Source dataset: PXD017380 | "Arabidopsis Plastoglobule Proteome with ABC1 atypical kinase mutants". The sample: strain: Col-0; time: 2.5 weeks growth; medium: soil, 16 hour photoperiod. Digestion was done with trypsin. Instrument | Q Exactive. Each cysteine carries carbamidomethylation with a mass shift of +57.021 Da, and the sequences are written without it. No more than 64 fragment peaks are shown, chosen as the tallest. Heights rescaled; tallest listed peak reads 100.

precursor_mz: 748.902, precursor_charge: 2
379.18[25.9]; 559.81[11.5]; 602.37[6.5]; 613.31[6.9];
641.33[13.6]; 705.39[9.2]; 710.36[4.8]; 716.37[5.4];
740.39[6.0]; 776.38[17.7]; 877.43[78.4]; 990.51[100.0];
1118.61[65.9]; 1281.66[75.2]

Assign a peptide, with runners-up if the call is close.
{"SKYKITYQFYR": "99%"}

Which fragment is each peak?
613.31: y4, 776.38: y5, 877.43: y6, 990.51: y7, 1118.61: y8, 559.81: y8 2+, 1281.66: y9, 641.33: y9 2+, 705.39: y10 2+, 602.37: b5-H2O, 740.39: parent-NH3 2+

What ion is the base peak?
m/z 990.51 is labelled y7, which refers to the last 7 residues (ITYQFYR), charge 1+.

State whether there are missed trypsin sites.
Total missed: 2 (after K2 and K4).

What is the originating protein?
Photosystem I reaction center subunit II-1, chloroplastic (psaD1, Q9S7H1), residues 144 to 154 (other genes whose proteins hold it: 3).

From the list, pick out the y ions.
y4, y5, y6, y7, y8, y9 and y10.